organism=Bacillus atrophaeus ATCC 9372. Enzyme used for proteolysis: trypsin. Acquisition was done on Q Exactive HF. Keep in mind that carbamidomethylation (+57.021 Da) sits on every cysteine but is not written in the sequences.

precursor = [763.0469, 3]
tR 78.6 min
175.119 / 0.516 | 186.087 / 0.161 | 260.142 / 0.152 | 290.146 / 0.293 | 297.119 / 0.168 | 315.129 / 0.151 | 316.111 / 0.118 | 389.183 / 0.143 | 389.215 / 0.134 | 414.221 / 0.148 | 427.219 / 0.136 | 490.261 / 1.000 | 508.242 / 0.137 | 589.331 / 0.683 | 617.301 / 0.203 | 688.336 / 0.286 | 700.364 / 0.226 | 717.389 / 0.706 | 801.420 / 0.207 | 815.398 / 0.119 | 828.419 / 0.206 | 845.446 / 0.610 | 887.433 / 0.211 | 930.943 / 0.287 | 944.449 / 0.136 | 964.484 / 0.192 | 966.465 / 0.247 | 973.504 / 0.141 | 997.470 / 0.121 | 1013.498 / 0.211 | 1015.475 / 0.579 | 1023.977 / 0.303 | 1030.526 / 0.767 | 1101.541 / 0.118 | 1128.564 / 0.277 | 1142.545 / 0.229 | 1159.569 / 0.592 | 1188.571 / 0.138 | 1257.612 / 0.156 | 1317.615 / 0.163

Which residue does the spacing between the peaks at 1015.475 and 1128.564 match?
The step is 113.089; leucine or isoleucine (L/I) has residue mass 113.084 and matches it.

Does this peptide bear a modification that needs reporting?
Negative.

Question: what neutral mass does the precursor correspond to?
Result 2286.119 Da; calc: (m/z − 1.00728) × 3.

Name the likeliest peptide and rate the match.
MKEPTLDEAIEGQQQVTVDR
Chance of being right: 99%

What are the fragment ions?
490.261 -> y4 | 1030.526 -> y9 | 717.389 -> y6 | 589.331 -> y5 | 845.446 -> y7 | 1159.569 -> y10 | 1015.475 -> b9 | 175.119 -> y1 | 290.146 -> y2 | 1128.564 -> b10 | 1142.545 -> y10-NH3 | 700.364 -> b6 | 1013.498 -> y9-NH3 | 828.419 -> y7-NH3 | 297.119 -> int. EGQ-H2O | 186.087 -> int. GQ | 1257.612 -> b11 | 260.142 -> b2 | 315.129 -> int. EGQ | 414.221 -> y7-H2O++ | 389.183 -> b3 | 973.504 -> y8 | 508.242 -> b9++ | 427.219 -> int. PTLD | 389.215 -> y3 | 997.470 -> b9-H2O | 815.398 -> b7 | 316.111 -> int. DEA
Another precursor seems to contribute: AGIDASTNQLESHYLAGGNVDR (3+, m/z 763.37): 617.301 -> y6 | 688.336 -> y7 | 801.420 -> y8 | 964.484 -> y9 | 1101.541 -> y10 | 1188.571 -> y11 | 1317.615 -> y12